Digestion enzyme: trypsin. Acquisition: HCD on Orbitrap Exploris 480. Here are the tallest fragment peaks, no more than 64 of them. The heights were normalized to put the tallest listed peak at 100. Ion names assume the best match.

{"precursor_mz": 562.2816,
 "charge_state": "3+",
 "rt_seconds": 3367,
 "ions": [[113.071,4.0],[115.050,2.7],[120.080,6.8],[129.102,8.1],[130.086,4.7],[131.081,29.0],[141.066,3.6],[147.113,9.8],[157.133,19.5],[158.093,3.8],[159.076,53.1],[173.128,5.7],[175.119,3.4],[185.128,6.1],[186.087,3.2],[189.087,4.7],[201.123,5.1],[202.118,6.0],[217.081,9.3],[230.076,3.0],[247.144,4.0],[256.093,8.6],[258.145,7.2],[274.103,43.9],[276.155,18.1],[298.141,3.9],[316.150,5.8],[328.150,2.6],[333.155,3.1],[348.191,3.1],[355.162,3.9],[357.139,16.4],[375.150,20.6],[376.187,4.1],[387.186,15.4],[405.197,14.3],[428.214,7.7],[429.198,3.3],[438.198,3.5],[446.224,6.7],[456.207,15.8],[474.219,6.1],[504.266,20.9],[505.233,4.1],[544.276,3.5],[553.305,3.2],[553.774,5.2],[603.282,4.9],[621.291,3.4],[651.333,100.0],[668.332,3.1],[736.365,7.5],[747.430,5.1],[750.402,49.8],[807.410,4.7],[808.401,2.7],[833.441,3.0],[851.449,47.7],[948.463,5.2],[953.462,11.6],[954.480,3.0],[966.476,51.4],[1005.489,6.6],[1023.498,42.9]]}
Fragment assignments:
175.119,y1 +R
553.305,y4 +SYK
668.332,y5 +N(+0.98)
953.462,y8 +PST
185.128,b2 +AI
158.093,y1-NH3
376.187,y6-H2O 2+
157.133,a2
120.080,imm. F
Candidate peptides:
1. AINAFTNPSTN(+0.98)SYKR [0.40]
2. ALNAFTNPSTN(+0.98)SYKR [0.10]
Observed mass: 1683.823 Da